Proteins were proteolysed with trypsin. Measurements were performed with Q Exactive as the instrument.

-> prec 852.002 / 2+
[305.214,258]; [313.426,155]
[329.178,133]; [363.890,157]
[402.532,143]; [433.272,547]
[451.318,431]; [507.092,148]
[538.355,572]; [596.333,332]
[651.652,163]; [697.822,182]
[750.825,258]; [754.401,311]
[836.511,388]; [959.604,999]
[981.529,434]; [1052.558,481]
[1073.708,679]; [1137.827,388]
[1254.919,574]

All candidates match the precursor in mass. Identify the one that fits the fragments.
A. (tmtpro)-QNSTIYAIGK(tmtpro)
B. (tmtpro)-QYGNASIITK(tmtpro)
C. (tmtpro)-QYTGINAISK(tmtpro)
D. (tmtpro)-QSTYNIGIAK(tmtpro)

Answer: C
The counts of b and y ions that match are 2 for A, 3 for B, 8 for C and 2 for D.

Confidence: very strong
Identified fragments:
m/z 305.21: cleaved tag
m/z 433.27: b(1)
m/z 451.32: y(1)
m/z 538.36: y(2)
m/z 596.33: b(2)
m/z 754.40: b(4)
m/z 836.51: y(5)
m/z 981.53: b(6)
m/z 1052.56: b(7)